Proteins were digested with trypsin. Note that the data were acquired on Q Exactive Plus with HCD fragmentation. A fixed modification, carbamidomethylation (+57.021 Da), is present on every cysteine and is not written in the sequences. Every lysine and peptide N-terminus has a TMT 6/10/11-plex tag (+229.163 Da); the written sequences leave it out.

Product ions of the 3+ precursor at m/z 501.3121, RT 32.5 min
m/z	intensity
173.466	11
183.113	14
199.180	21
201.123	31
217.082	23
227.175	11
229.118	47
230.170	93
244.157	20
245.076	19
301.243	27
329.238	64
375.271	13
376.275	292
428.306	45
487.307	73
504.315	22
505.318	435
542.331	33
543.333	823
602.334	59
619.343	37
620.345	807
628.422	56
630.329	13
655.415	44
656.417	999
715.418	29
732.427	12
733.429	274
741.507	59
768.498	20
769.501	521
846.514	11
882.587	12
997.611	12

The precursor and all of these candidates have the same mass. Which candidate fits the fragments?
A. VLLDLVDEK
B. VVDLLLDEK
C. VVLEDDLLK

Answer: B
Matched fragment ions of the b and y series: 6 for A, 12 for B and 3 for C.

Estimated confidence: very high, 99%
Interpreted peaks: 199.180 internal LL-CO, 201.123 internal DL-CO, 217.082 internal DE-CO, 227.175 internal LL, 229.118 internal DL, 230.170 whole tag, 244.157 y2-H2O++, 245.076 internal DE, 301.243 a1, 329.238 b1, 376.275 y1, 428.306 b2, 487.307 y2-H2O, 505.318 y2, 543.333 b3, 602.334 y3-H2O, 620.345 y3, 628.422 a4, 656.417 b4, 715.418 y4-H2O, 733.429 y4, 741.507 a5, 769.501 b5, 846.514 y5, 882.587 b6, 997.611 b7